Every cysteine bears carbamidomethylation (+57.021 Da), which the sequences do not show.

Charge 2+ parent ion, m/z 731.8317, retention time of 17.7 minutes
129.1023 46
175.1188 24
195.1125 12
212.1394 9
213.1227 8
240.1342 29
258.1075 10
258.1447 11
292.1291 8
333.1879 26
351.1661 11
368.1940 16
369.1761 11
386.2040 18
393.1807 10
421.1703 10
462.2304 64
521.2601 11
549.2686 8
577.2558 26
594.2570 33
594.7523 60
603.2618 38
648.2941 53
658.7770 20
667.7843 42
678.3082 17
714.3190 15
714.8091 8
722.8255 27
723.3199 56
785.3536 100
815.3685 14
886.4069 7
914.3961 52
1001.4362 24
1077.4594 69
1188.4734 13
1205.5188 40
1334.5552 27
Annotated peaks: y(1) +R (175.1188); y(3) +AS (333.1879); y(4) +E (462.2304); y(5) +D (577.2558); y(6) +A (648.2941); y(7) +H (785.3536); y(7) 2+ (393.1807); y(8) +E (914.3961); y(9) +Y (1077.4594); y(10) +Q (1205.5188); y(10) 2+ (603.2618); y(11) +E (1334.5552); y(11) 2+ (667.7843); b(2) +KE (258.1447); b(3) +Q (386.2040); b(4) +Y (549.2686); b(5) +E (678.3082); b(6) +H (815.3685); b(7) +A (886.4069); b(8) +D (1001.4362); y(10)-H2O 2+ (594.2570); y(10)-NH3 2+ (594.7523); y(11)-H2O 2+ (658.7770); b(2)-H2O (240.1342); b(3)-H2O (368.1940); b(3)-NH3 (369.1761); precursor-H2O 2+ (722.8255); precursor-NH3 2+ (723.3199); internal-EQ (258.1075); internal-QY (292.1291); internal-EQY (421.1703)
Best hit: KEQYEHADEASR [99%]
PTMs: none | Monoisotopic mass: 1461.6484 Da | Intensity explained: 88% | Cleavages seen: 10 of 11 | Protein match: Filensin (BFSP1, Q12934) | Species: Homo sapiens | Neutral mass: 1461.649 Da

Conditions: Origin (species): Homo sapiens. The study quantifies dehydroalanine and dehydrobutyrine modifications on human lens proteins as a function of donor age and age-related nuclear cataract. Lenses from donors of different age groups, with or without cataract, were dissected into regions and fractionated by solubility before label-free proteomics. The peptides result from digestion with trypsin. Tandem mass spectra were obtained on Q Exactive by means of HCD fragmentation.